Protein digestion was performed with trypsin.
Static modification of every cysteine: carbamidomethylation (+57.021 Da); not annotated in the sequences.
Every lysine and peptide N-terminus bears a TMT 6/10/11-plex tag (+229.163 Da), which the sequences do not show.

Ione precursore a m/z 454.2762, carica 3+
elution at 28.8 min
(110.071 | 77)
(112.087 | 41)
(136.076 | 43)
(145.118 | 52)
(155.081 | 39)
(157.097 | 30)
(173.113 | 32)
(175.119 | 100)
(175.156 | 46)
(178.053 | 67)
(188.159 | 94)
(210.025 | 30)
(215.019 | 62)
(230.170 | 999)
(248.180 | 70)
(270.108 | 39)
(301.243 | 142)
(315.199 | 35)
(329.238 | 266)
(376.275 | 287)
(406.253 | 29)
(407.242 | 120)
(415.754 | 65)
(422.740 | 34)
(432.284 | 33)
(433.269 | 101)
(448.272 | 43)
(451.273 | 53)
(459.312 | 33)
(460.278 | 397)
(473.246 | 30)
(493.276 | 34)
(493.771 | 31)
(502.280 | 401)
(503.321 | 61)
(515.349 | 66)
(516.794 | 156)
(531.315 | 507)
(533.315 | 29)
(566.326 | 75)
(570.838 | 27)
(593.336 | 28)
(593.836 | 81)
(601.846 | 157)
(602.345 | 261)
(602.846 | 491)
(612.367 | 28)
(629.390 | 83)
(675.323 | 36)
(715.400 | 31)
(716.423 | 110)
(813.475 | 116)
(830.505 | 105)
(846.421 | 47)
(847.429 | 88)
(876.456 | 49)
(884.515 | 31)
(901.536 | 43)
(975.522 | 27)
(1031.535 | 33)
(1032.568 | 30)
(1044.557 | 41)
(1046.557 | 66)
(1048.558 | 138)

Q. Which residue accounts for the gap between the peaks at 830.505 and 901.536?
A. Observed 71.031, residue mass 71.037, matched to alanine (A).

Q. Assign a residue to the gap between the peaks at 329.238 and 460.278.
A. Gap: 131.040 | Match: methionine (M) | Residue mass: 131.040

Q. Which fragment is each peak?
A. 376.275 is y1 +K | 830.505 is y5 | 415.754 is y5^2+ | 901.536 is y6 +A | 451.273 is y6^2+ | 516.794 is y7^2+ +M | 329.238 is b1 +V | 460.278 is b2 +M | 531.315 is b3 +A | 715.400 is b5 +PS | 493.276 is b7^2+ +NR | 515.349 is y2-NH3 | 629.390 is y3-NH3 | 315.199 is y3-NH3^2+ | 716.423 is y4-NH3 | 813.475 is y5-NH3 | 407.242 is y5-NH3^2+ | 884.515 is y6-NH3 | 301.243 is a1 | 432.284 is a2 | 503.321 is a3 | 448.272 is parent-H2O^3+ | 112.087 is Imm-R-NH3 | 230.170 is tag ion

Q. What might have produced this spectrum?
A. VMAPSNRK
P(correct): 99%

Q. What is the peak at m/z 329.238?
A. m/z 329.238: b1, the first residue (V), charge 1+.

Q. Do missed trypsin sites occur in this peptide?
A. 1, after R7.

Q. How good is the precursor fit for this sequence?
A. Computed m/z 454.2760, giving +0.4 ppm error.

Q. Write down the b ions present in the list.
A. b1, b2, b3, b5 and b7.